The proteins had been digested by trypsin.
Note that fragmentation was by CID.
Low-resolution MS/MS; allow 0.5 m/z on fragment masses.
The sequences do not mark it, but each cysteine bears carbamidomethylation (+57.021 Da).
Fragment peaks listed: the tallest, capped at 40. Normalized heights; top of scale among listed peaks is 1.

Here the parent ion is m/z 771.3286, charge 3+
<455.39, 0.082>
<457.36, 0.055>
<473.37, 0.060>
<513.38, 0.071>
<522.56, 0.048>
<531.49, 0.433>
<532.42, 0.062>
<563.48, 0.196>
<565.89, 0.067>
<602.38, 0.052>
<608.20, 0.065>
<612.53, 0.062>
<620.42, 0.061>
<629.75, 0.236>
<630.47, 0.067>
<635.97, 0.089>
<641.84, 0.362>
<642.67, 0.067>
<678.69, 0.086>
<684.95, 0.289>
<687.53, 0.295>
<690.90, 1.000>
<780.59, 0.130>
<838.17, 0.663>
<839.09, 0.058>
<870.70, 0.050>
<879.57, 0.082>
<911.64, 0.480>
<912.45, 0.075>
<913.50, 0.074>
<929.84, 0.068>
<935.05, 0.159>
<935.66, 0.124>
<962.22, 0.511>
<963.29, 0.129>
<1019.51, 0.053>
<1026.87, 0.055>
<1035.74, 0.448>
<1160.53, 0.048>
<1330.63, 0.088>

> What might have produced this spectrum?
{"EIFTM(ox)DWDGANM(ox)EQVSNHR": 0.99}

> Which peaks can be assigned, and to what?
b4-H2O (473.37), y4 (513.38), y9^2 (565.89), y15^3 (608.20), y5 (612.53), b5-H2O (620.42), y11^2 (629.75), y16-H2O^3 or y16-NH3^3 (635.97), y16^3 (641.84), y12-H2O^2 or y12-NH3^2 (678.69), y17-H2O^3 or y17-NH3^3 (684.95), y12^2 (687.53), y17^3 (690.90), y13^2 (780.59), y14^2 (838.17), y15^2 (911.64), b16-H2O^2 (935.05), y16^2 (962.22), y17^2 (1035.74)

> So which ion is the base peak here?
m/z 690.90 corresponds to y17^3, i.e. the last 17 residues (FTMDWDGANMEQVSNHR), charge 3+.

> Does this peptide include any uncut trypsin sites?
None present.